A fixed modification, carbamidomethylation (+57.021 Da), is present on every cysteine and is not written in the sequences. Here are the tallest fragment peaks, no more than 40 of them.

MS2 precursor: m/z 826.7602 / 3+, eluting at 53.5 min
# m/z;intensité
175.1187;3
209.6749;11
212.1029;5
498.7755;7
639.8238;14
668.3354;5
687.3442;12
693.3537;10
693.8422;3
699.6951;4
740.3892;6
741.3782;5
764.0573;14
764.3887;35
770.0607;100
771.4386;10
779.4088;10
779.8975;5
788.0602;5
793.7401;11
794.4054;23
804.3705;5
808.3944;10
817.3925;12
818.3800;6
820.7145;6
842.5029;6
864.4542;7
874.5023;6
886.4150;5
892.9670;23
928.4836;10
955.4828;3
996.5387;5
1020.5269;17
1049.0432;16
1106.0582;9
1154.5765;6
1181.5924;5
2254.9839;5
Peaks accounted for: 175.1187: y1 +R, 687.3442: y13^2+, 779.4088: y15^2+ +AI, 864.4542: y17^2+ +GL, 892.9670: y18^2+ +G, 928.4836: y19^2+ +A, 1020.5269: y21^2+ +PS, 1049.0432: y22^2+ +G, 1106.0582: y23^2+ +N, 1154.5765: y24^2+ +P, 770.0607: y24^3+, 793.7401: y25^3+ +A, 808.3944: b10, 1181.5924: y25-17^2+
Call: VAPNGPSAGGLAIPQSSSSSSRPPTR
How sure: 0.90
Mass error: -1.4 ppm; Share of listed intensity explained: 52%; Cleavages seen: 12 of 25; Measured neutral mass: 2477.259 Da

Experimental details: The sample originates from Homo sapiens. The sample: material: cultured breast cancer cells. Fragment ions were generated by HCD.